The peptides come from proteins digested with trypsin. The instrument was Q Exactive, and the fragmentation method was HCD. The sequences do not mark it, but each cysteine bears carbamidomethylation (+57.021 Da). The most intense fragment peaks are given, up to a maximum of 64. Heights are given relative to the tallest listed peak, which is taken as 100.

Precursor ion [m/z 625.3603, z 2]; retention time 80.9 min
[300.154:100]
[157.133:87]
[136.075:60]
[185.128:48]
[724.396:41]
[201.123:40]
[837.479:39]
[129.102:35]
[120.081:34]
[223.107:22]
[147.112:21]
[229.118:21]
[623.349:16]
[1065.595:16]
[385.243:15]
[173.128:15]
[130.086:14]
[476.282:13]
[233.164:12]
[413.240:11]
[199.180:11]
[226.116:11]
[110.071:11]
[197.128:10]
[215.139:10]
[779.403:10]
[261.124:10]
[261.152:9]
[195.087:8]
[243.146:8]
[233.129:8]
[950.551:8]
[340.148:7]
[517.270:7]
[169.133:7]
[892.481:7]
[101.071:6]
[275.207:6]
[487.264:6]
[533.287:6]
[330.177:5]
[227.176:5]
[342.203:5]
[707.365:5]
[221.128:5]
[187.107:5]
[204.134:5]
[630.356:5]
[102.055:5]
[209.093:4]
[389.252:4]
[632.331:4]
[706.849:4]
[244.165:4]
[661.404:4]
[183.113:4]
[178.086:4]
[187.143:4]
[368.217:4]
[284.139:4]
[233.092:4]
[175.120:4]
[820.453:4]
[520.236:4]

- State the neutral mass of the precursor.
  1248.706 Da [(m/z − 1.00728) × 2].

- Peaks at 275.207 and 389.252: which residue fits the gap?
  gap=114.045; residue=asparagine (N); residue mass=114.043

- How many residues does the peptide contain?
  The peptide has 11 residues.

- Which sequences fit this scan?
  ALDILTFSNKK
Match confidence: 99%
Alternative assignments: none close

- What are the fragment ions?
  120.081: immonium F | 129.102: y1-H2O | 130.086: y1-NH3 | 147.112: y1 | 157.133: a2 | 185.128: b2 | 187.143: int LT-CO | 197.128: int LT-H2O | 199.180: int IL-CO | 201.123: int LD-CO | 215.139: int LT | 227.176: int IL | 229.118: int LD | 243.146: int NK | 275.207: y2 | 300.154: b3 | 330.177: int SNK | 342.203: int LDI | 385.243: a4 | 389.252: y3 | 413.240: b4 | 476.282: y4 | 623.349: y5 | 707.365: y6-NH3 | 724.396: y6 | 820.453: y7-NH3 | 837.479: y7 | 1065.595: y9

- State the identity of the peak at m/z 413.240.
  The peak at m/z 413.240 comes from b4, that is, the first 4 residues (ALDI), charge 1+.

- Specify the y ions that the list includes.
  y1, y2, y3, y4, y5, y6, y7 and y9.